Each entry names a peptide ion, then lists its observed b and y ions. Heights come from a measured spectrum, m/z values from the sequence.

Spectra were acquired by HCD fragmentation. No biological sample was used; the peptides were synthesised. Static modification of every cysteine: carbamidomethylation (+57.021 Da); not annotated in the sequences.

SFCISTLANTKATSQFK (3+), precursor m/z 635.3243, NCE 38
147.11 63 y1
235.11 93 b2
294.18 62 y2
395.14 46 b3
422.24 8 y3
455.75 6 y8^2
509.27 45 y4
512.77 8 y9^2
548.29 28 y10^2
604.84 9 y11^2
610.32 50 y5
655.36 10 y12^2
681.36 100 y6
698.88 43 y13^2
809.45 41 y7
910.50 39 y8
1024.54 40 y9
1095.58 75 y10
1208.66 19 y11
1396.74 7 y13

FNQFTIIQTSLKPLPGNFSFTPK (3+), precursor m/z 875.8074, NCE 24
244.17 10 y2
262.12 35 b2
345.21 3 y3
390.18 36 b3
497.75 11 y9^2
537.25 12 b4
579.31 1 y5
602.82 5 y11^2
638.29 4 b5
666.87 8 y12^2
723.41 2 y13^2
726.38 1 y6
751.38 5 b6
759.92 1 b13^2
766.93 7 y14^2
816.46 2 b14^2
817.45 16 y15^2
864.46 15 b7
881.48 29 y16^2
897.45 1 y8
938.02 65 y17^2
992.52 2 b8
994.50 8 y9
994.56 32 y18^2
1045.09 100 y19^2
1093.57 1 b9
1107.58 1 y10
1118.62 91 y20^2
1182.65 48 y21^2
1204.64 37 y11
1239.67 5 y22^2
1240.15 5 b22^2
1293.68 1 b11
1332.73 4 y12
1445.82 1 y13
1532.85 1 y14
1631.92 1 b14
1633.89 1 y15
1761.95 1 y16

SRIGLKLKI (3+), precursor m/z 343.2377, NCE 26
122.57 1 b2^2
132.10 33 y1
207.63 3 b4^2
244.14 29 b2
251.19 9 y4^2
260.20 41 y2
307.73 5 y5^2
336.24 4 y6^2
357.22 7 b3
373.28 33 y3
384.76 39 b7^2
392.79 3 y7^2
414.25 100 b4
448.81 81 b8^2
470.84 2 y8^2
501.38 37 y4
527.33 82 b5
614.46 3 y5
655.42 56 b6
671.48 7 y6
768.51 44 b7

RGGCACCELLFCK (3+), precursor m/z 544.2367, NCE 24
147.11 52 y1
251.61 20 b5^2
307.14 36 y2
331.63 12 b6^2
431.18 15 b4
454.21 70 y3
476.17 27 b8^2
485.23 15 y7^2
502.22 76 b5
532.71 12 b9^2
567.30 100 y4
662.25 57 b6
680.38 91 y5
809.42 50 y6
822.28 22 b7
951.32 56 b8
969.45 56 y7
1064.41 32 b9

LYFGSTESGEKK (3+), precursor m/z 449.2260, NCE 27
147.11 21 y1
274.66 3 y5^2
275.21 8 y2
277.15 19 b2
433.22 14 y8^2
461.73 34 y9^2
481.24 4 b4
535.26 100 y10^2
548.30 16 y5
616.79 30 y11^2
677.35 5 y6
778.39 10 y7
865.43 9 y8
922.45 17 y9

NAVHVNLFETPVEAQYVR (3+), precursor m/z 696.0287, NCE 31
175.12 24 y1
186.09 6 b2
274.19 6 y2
374.71 4 b7^2
422.21 10 b4
437.25 5 y3
481.26 44 y8^2
521.28 17 b5
531.78 11 y9^2
565.31 13 y4
635.33 19 b6
636.35 43 y5
748.41 59 b7
765.39 69 y6
864.46 30 y7
895.48 20 b8
961.51 100 y8
1024.52 18 b9
1062.56 14 y9
1125.57 7 b10
1191.60 8 y10

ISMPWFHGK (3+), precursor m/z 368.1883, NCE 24
147.11 3 y1
201.12 7 b2
204.13 4 y2
341.19 7 y3
386.20 100 y6^2
451.72 11 y7^2
488.26 9 y4
495.24 6 y8^2
674.34 13 y5
771.39 60 y6

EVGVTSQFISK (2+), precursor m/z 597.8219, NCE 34
147.11 8 y1
229.12 16 b2
234.14 30 y2
286.14 18 b3
347.23 19 y3
355.20 1 y6^2
385.21 2 b4
405.72 1 y7^2
494.30 24 y4
622.36 11 y5
701.35 1 b7
709.39 35 y6
810.44 100 y7
909.50 7 y8
966.53 60 y9
1065.59 1 y10